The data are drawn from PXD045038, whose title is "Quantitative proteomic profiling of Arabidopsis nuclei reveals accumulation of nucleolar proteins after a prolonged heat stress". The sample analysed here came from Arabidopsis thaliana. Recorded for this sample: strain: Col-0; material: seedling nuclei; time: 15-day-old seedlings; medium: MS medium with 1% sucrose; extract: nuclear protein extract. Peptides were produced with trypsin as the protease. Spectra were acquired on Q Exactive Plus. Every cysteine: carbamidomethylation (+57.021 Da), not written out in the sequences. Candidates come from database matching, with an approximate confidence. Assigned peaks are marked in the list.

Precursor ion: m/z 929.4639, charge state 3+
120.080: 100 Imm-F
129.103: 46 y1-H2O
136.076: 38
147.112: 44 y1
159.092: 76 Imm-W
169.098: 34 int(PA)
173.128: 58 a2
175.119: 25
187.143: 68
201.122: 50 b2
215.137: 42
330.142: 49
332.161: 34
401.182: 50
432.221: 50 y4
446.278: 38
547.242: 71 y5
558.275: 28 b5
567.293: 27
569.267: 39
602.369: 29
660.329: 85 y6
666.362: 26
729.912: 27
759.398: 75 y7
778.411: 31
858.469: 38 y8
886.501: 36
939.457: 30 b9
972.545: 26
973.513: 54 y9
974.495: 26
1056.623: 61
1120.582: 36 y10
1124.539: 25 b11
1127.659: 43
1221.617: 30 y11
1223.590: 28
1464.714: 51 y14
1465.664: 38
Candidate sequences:
#1 TVWGNPANVANVVGGETFDVVLDNNGK [very high]
Modifications: none
Formula: C122H188N34O41
Theoretical neutral mass: 2785.3671 Da
Error: +1.0 ppm
Intensity explained: 56%
Bonds covered: 14 of 26
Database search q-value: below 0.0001
Measured neutral mass: 2785.370 Da